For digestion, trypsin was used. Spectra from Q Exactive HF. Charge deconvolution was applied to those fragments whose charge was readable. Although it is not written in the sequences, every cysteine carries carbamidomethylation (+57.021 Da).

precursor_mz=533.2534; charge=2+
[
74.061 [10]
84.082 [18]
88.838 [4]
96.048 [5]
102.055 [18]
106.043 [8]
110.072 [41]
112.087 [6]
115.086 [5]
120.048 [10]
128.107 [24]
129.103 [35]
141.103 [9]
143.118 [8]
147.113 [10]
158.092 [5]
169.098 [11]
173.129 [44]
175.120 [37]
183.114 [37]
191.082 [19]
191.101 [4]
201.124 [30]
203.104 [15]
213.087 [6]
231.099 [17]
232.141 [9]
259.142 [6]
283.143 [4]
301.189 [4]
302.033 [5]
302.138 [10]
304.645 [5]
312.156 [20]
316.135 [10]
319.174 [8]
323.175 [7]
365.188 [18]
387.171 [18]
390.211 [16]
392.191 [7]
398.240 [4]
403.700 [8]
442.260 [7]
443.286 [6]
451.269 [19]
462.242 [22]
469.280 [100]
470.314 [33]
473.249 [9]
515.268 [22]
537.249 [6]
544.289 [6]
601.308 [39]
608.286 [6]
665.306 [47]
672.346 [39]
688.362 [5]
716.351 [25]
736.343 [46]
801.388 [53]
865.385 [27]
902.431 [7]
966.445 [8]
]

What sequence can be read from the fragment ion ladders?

The precursor ion at m/z 533.2534 carries charge 2+, so its neutral mass is 1064.492 Da.

y-ion series, C-terminus onward, starting at 19.018 (water plus a proton):
y1 175.120: +156.102 = R
y2 232.141: +57.021 = G
y3 319.174: +87.033 = S
y4 390.211: +71.037 = A
y5 537.249: +147.038 = M(+15.99)
y6 608.286: +71.037 = A
y7 665.306: +57.020 = G
y8 736.343: +71.037 = A
y9 865.385: +129.042 = E
The gap from the last y ion to the whole peptide (MH+) is 200.11, which corresponds to a gap that fits L/I + S, or T + V (order open)

Together the steps give [200.11 Da]EAGAM(+15.99)ASGR, with each open stretch written as its mass.

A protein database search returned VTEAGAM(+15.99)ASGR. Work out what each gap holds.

200.11 = VT (calculated 200.116)
Whole peptide: calculated 1064.492 Da, measured 1064.492.

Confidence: very strong, 99%
Assignments: 175.120 [y1], 232.141 [y2], 319.174 [y3], 390.211 [y4], 537.249 [y5], 608.286 [y6], 304.645 [y6^2], 665.306 [y7], 736.343 [y8], 865.385 [y9], 201.124 [b2], 158.092 [y1-NH3], 473.249 [y5-CH4SO], 544.289 [y6-CH4SO], 601.308 [y7-CH4SO], 672.346 [y8-CH4SO], 801.388 [y9-CH4SO], 902.431 [y10-CH4SO], 183.114 [b2-H2O], 312.156 [b3-H2O], 173.129 [a2], 302.138 [int TEA], 74.061 [imm T], 102.055 [imm E], 112.087 [imm R-NH3]